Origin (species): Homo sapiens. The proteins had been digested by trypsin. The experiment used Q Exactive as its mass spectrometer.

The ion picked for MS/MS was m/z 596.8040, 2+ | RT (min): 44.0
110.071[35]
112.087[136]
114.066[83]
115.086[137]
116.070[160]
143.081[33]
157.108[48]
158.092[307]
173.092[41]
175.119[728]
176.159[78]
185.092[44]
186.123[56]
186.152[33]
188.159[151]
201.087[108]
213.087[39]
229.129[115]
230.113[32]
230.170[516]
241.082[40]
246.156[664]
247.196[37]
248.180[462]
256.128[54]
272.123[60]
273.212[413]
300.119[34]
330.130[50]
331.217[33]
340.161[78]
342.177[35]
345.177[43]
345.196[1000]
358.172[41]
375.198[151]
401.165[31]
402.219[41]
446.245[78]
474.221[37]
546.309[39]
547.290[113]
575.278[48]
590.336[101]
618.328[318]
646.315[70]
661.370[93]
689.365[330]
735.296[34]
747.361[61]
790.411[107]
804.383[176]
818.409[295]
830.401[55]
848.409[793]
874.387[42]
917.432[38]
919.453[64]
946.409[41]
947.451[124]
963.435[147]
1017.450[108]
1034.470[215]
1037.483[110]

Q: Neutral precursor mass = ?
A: In daltons, 1191.593, from (m/z − 1.00728) × 2.

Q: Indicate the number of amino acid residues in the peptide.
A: 8 amino acid residues.

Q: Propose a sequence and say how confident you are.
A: (+229.16)-WMAEAEAR [0.99]

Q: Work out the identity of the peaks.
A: immonium R-NH3 at 112.087, y1-H2O at 157.108, y1-NH3 at 158.092, y1 at 175.119, y2-NH3 at 229.129, whole tag at 230.170, y2 at 246.156, int(AEA) at 272.123, int(EAE) at 330.130, y3-NH3 at 358.172, y3 at 375.198, int(AEAE) at 401.165, b2 at 547.290, y5 at 575.278, a3 at 590.336, b3 at 618.328, y6 at 646.315, a5 at 790.411, b5 at 818.409, a6 at 919.453, b6 at 947.451

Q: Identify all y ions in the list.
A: y1, y2, y3, y5 and y6.